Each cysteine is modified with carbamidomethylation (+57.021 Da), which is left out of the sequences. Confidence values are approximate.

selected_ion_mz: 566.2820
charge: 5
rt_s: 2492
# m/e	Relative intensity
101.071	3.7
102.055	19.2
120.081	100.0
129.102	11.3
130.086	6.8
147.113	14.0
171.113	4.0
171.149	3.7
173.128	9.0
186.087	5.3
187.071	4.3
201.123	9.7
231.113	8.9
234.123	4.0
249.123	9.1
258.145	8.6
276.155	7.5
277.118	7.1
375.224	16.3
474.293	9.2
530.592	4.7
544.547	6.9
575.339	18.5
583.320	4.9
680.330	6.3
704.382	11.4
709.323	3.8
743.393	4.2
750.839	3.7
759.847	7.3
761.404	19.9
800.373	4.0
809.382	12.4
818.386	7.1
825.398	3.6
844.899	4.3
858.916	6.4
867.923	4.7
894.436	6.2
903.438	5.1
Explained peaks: {"147.113": "y1 +K", "276.155": "y2 +E", "375.224": "y3 +V", "474.293": "y4 +V", "575.339": "y5 +T", "704.382": "y6 +E", "761.404": "y7 +G", "277.118": "b2 +EF", "818.386": "b14^2", "867.923": "b15^2 +V", "903.438": "b16^2 +A", "894.436": "b24^3", "129.102": "y1-H2O", "130.086": "y1-NH3", "258.145": "y2-H2O", "743.393": "y7-H2O", "709.323": "b12-H2O^2", "759.847": "b13-H2O^2", "809.382": "b14-H2O^2", "858.916": "b15-H2O^2", "102.055": "a1", "249.123": "a2", "171.113": "int. VA", "173.128": "int. VT-CO", "186.087": "int. AN", "187.071": "int. EG", "201.123": "int. VT", "120.081": "F immonium"}
Top candidate: EFN[Deamidated]SDKEGHKYVTVVANFGETVVEK [moderate]
Observed mass: 2826.374 Da

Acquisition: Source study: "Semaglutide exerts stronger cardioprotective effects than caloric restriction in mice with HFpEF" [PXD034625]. The sample material stems from Mus musculus. Recorded for this sample: material: blood plasma. The digest was prepared with trypsin. Ion dissociation was performed by HCD.